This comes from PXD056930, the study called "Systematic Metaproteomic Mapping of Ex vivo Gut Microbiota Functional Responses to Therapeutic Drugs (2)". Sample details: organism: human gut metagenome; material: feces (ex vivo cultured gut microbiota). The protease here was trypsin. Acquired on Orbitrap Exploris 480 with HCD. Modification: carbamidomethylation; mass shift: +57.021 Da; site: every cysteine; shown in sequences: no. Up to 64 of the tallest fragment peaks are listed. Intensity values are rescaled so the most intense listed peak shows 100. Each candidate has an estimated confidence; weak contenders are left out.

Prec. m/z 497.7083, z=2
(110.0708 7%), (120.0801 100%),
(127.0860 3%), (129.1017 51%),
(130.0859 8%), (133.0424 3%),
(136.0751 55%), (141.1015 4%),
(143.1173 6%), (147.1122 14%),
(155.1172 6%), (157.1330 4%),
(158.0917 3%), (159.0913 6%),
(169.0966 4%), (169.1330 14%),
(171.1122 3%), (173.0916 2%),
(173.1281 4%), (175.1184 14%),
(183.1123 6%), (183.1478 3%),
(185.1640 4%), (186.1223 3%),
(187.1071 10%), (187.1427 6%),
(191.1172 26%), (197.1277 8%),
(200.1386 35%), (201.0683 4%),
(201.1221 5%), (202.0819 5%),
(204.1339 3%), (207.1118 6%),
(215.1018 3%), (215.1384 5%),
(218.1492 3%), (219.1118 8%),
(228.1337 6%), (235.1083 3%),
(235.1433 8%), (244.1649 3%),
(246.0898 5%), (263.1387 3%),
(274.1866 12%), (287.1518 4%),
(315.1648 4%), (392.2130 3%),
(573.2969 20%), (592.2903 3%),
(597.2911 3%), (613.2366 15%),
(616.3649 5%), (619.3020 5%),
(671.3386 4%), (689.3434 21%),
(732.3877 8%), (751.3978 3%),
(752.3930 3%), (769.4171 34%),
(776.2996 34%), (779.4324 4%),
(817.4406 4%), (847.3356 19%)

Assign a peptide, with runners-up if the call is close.
FAYDCYR
How sure: 85%
Competing matches: none

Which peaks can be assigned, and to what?
175.12 (y1 +R), 613.24 (y4 +DCY), 776.30 (y5 +Y), 847.34 (y6 +A), 219.11 (b2 +FA), 158.09 (y1-NH3), 191.12 (a2), 120.08 (immonium F), 133.04 (immonium C(cam)), 136.08 (immonium Y)
Apparently also in the isolation window: MNLSNLKPAEGSTK [z=3] - 147.11 (y1), 246.09 (b2), 392.21 (y4), 592.29 (y6), 689.34 (y7), 817.44 (y8)